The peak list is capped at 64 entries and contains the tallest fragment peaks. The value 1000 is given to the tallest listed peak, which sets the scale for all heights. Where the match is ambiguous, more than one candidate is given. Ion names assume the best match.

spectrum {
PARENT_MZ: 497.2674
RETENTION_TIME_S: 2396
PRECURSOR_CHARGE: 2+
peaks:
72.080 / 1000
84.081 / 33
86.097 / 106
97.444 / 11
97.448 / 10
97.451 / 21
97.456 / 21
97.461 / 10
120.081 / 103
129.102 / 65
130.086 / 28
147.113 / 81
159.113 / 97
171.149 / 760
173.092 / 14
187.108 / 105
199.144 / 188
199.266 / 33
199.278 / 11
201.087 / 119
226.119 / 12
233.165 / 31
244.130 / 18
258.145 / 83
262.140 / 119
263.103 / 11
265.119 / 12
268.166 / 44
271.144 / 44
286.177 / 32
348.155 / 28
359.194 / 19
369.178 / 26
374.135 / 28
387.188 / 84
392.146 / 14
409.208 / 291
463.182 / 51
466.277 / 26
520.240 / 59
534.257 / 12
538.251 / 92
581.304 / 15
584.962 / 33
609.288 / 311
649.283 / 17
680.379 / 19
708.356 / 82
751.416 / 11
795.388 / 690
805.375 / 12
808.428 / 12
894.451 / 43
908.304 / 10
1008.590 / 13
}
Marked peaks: 147.113 = y1+ +K, 262.140 = y2+ +D, 409.208 = y3+ +F, 538.251 = y4+ +E, 609.288 = y5+ +A, 708.356 = y6+ +V, 795.388 = y7+ +S, 894.451 = y8+ +V, 199.144 = b2+ +VV, 286.177 = b3+ +S, 129.102 = y1-H2O+, 130.086 = y1-NH3+, 244.130 = y2-H2O+, 520.240 = y4-H2O+, 268.166 = b3-H2O+, 171.149 = a2+, 159.113 = int VS-CO, 173.092 = int AE-CO, 187.108 = int VS, 201.087 = int AE, 258.145 = int SVA, 263.103 = int FD, 348.155 = int AEF, 374.135 = int EFD-H2O, 387.188 = int SVAE, 392.146 = int EFD, 463.182 = int AEFD, 72.080 = imm(V), 84.081 = imm(K-NH3), 120.081 = imm(F)
Sequence: VVSVAEFDK (secure, 99%)
Chemical formula: C45H72N10O15
Backbone bonds with an ion: 8 of 8
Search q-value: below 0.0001
Protein match: Glutamate dehydrogenase (gluD, A0A0B7GUB4)
Observed mass: 992.520 Da
Order not shown by the fragments: none

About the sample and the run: Experimental condition: organism: Treponema phagedenis; material: cell pellet. Digest: trypsin. The mass spectrometer used for acquisition was Q Exactive.